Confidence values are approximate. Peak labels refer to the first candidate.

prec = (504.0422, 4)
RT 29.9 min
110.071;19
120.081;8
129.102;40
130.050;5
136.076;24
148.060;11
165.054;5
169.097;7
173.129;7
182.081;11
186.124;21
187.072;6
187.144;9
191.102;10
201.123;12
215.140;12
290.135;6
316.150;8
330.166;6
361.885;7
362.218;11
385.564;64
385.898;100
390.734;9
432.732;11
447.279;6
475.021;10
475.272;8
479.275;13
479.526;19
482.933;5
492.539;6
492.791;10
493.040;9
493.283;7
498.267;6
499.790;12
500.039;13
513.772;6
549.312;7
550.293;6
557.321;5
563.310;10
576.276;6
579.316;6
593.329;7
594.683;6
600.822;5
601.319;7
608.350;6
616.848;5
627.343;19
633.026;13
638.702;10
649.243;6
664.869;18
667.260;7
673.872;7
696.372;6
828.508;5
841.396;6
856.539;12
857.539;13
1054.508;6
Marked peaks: 828.508 y8 | 479.275 y9++ +E | 390.734 b7++ | 447.279 b8++ +I | 593.329 b10++ +YE | 594.683 b16+++ | 608.350 y11-H2O++ | 499.790 parent-NH3++++ | 136.076 Imm-Y | 500.039 parent-NH3++++ isotope
Proposed peptides:
1. RRGANPKIYEGAARKLNV [90%]
Theoretical neutral mass: 2012.1392 Da
Error: +0.3 ppm
Matched intensity: 13%
Bonds covered: 5 of 17
Species: Homo sapiens
Neutral mass: 2012.140 Da

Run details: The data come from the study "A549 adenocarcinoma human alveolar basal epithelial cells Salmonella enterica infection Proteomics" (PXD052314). Species listed for the study: Escherichia coli and Homo sapiens. A549 cells infected with Salmonella enterica; MAPP proteasome-peptide isolation, proteasome pull-down and whole-cell extract; trypsin digestion for shotgun; label-free LC-MS/MS on Orbitrap Exploris 480. Conditions of this sample: strain: A549; material: cells. Which protease was used? None; the peptides were measured undigested. MS instrument: Orbitrap Exploris 480 | fragmentation: HCD.